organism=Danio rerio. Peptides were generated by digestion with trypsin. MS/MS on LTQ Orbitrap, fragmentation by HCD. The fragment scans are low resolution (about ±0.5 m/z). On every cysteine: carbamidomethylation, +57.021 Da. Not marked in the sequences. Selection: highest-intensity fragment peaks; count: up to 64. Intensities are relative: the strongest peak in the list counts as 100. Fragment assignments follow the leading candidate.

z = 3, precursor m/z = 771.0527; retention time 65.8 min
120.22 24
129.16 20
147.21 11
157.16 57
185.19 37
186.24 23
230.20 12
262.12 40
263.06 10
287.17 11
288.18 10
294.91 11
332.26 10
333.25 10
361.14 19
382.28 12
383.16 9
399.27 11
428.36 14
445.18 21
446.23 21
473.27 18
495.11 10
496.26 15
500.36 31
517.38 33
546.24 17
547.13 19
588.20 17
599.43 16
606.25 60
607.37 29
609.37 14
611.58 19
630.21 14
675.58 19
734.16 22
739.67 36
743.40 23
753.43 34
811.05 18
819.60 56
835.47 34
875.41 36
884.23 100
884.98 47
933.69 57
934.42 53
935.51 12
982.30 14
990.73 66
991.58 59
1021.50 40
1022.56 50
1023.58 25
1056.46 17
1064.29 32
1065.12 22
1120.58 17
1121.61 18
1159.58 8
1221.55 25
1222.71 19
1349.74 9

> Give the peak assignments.
884.23: y15^2 | 990.73: y17^2 | 606.25: y5 | 157.16: a2 | 933.69: y16^2 | 819.60: y14^2 | 934.42: y8 | 1021.50: y9 | 185.19: b2 | 739.67: y13^2 | 835.47: y7 | 1064.29: y18^2 | 607.37: y5 M+1 | 1221.55: y11 | 120.22: Imm-F | 734.16: y6 | 446.23: b4 | 129.16: y1-H2O | 611.58: y11^2 | 1222.71: y11 M+1 | 675.58: y12^2 | 588.20: y5-H2O | 1120.58: y10 or y19^2 | 935.51: y8 M+1 | 230.20: y2-H2O | 147.21: y1 | 332.26: b3 | 1349.74: y12

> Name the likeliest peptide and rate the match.
ALFNVECQQTVSVTKPCTTK, firm, 99%

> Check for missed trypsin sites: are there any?
It has none.

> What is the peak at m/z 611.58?
m/z: 611.58 | Ion: y11^2 | Description: the last 11 residues (TVSVTKPCTTK), charge 2+

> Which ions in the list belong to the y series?
y1, y5, y6, y7, y8, y9, y11, y12, y13, y14, y15, y16, y17 and y18.

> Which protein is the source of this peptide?
Midkine (mdka, Q9W767), residues 112 to 131.